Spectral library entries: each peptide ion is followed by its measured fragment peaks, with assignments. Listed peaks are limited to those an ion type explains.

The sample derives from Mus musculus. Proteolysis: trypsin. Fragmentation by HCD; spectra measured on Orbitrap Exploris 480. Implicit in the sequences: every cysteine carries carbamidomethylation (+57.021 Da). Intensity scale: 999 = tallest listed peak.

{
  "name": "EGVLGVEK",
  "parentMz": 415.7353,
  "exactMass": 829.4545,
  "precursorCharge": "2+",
  "mzs": [129.102, 130.086, 147.113, 258.144, 276.156, 432.246, 545.330],
  "intensities": [737, 359, 809, 243, 236, 999, 406],
  "ann": ["y1-H2O", "y1-NH3", "y1", "a3", "y2", "y4", "y5"]
}
Assignment confidence: 99%

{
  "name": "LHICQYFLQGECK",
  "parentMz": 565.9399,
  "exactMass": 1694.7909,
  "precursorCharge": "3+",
  "mzs": [110.071, 120.081, 129.103, 133.043, 136.076, 147.112, 251.150, 307.143, 493.207, 603.254, 604.242, 621.265, 652.326, 734.351, 815.390, 881.424, 962.458],
  "intensities": [129, 999, 186, 124, 870, 206, 180, 304, 527, 124, 414, 311, 471, 504, 446, 205, 222],
  "ann": ["imm(H)", "imm(F)", "y1-H2O", "imm(C(cam))", "imm(Y)", "y1", "b2", "y2", "y4", "y5-H2O", "y5-NH3", "y5", "b5", "y6", "b6", "y7", "b7"]
}
Assignment confidence: 99%

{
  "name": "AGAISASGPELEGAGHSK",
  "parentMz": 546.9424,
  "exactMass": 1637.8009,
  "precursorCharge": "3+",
  "mzs": [129.066, 129.102, 131.081, 141.066, 147.113, 155.082, 159.076, 200.103, 215.139, 234.145, 243.134, 428.226, 512.758, 541.268, 556.285, 584.784, 620.306, 654.820, 663.819, 667.321, 685.328, 720.363, 798.410, 927.455, 1024.509, 1081.528, 1168.562],
  "intensities": [554, 257, 193, 208, 172, 427, 461, 999, 582, 170, 270, 184, 573, 617, 676, 708, 318, 191, 807, 180, 627, 180, 473, 168, 441, 319, 257],
  "ann": ["b2", "y1-H2O", "int SA-CO", "int SA-H2O", "y1", "int GP", "int SA", "b3", "int EL-CO", "y2", "int EL", "y4", "y10 2+", "y11 2+", "y6", "y12 2+", "y13 2+", "y14-H2O 2+", "y14 2+", "y7-H2O", "y7", "y15 2+", "y8", "y9", "y10", "y11", "y12"]
}
Assignment confidence: 99%

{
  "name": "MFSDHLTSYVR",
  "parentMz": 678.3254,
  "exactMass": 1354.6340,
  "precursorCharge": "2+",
  "mzs": [110.071, 120.081, 136.076, 175.119, 251.123, 438.242, 524.283, 539.272, 612.803, 625.333, 738.418, 875.478, 990.507, 1077.538],
  "intensities": [413, 287, 711, 568, 716, 395, 315, 704, 617, 871, 714, 525, 653, 999],
  "ann": ["imm(H)", "imm(F)", "imm(Y)", "y1", "a2", "y7 2+", "y4", "y9 2+", "y10 2+", "y5", "y6", "y7", "y8", "y9"]
}
Assignment confidence: 99%

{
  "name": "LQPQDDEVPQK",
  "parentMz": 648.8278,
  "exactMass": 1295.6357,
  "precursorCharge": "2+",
  "mzs": [129.102, 147.113, 214.157, 225.124, 226.119, 242.150, 341.145, 372.224, 456.170, 471.294, 519.744, 528.255, 583.274, 585.216, 684.283, 830.389, 958.450, 1055.502],
  "intensities": [87, 65, 37, 129, 137, 355, 47, 273, 46, 49, 80, 999, 37, 58, 216, 145, 52, 913],
  "ann": ["y1-H2O", "y1", "a2", "b2-NH3", "int QP", "b2", "int PQD", "y3", "int PQDD", "y4", "y9-NH3 2+", "y9 2+", "y10-H2O 2+", "int PQDDE", "int PQDDEV", "y7", "y8", "y9"]
}
Assignment confidence: 99%